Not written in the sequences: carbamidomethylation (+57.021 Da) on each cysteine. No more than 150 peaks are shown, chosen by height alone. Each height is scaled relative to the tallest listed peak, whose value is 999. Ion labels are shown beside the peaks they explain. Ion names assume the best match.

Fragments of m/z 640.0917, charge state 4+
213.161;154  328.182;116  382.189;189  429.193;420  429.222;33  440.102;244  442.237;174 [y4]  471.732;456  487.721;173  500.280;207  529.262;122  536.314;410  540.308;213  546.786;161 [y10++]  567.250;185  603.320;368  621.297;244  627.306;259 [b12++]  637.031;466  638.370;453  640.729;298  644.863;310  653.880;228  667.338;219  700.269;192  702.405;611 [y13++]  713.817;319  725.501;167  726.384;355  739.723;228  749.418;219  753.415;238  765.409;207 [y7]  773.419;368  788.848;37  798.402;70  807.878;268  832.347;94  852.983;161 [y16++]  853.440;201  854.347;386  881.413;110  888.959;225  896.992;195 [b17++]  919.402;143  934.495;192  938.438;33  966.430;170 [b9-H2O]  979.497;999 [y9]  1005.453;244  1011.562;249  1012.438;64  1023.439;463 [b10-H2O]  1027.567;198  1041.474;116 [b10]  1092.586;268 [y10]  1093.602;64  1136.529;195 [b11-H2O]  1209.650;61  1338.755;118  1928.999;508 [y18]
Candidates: {"ELVDTAHSMGIVVLLDVVHSHASK": 0.90}
PTMs: none
Theoretical neutral mass: 2556.3370 Da
Mass error: +0.3 ppm
Bond coverage: 9 of 23
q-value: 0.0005

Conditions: Sample species: Mus musculus. Conditions of this sample: material: sperm from caudal epididymis; time: 8 weeks old; multiplexed genotypes: Tmem232 knockout and wild type. Cleaved with trypsin. Mass spectrometer used: timsTOF Pro. Processing: isotope clusters collapsed and converted to charge 1; other peaks left as measured.